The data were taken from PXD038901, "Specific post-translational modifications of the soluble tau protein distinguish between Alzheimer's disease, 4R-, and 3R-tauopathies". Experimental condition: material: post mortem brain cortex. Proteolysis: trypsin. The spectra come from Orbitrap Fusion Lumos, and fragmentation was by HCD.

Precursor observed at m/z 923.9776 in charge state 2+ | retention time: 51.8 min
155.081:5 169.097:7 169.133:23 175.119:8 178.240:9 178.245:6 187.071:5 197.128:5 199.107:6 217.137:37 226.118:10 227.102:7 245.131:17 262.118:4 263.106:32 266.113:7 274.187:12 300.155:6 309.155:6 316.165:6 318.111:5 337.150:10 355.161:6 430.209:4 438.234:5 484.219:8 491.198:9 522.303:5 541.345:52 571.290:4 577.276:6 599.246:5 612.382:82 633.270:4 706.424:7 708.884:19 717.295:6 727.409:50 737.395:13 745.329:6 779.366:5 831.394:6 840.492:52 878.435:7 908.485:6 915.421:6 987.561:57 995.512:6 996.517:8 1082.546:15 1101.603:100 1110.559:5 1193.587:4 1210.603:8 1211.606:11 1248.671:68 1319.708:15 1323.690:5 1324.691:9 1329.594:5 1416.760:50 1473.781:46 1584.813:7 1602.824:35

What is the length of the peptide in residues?
17 amino acid residues.

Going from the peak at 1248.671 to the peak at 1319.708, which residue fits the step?
A residue mass of 71.037, that of alanine (A), matches the observed gap of 71.037.

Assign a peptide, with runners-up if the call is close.
- IMEGPAFNFLDAPAVRV	confident

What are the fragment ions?
155.081 [GP internal], 169.097 [PA internal], 187.071 [EG internal], 217.137 [a2], 226.118 [GPA internal], 245.131 [b2], 262.118 [FN internal], 274.187 [y2], 300.155 [LDA internal], 316.165 [PAF internal], 318.111 [MEG internal], 355.161 [EGPA internal], 430.209 [PAFN internal], 541.345 [y5], 577.276 [PAFNF internal], 612.382 [y6], 708.884 [y13^2+], 727.409 [y7], 737.395 [y14^2+], 840.492 [y8], 987.561 [y9], 1101.603 [y10], 1248.671 [y11], 1319.708 [y12], 1416.760 [y13], 1473.781 [y14], 1584.813 [y15-H2O], 1602.824 [y15]

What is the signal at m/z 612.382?
m/z 612.382 is due to y6, that is, the last 6 residues (APAVRV), charge 1+.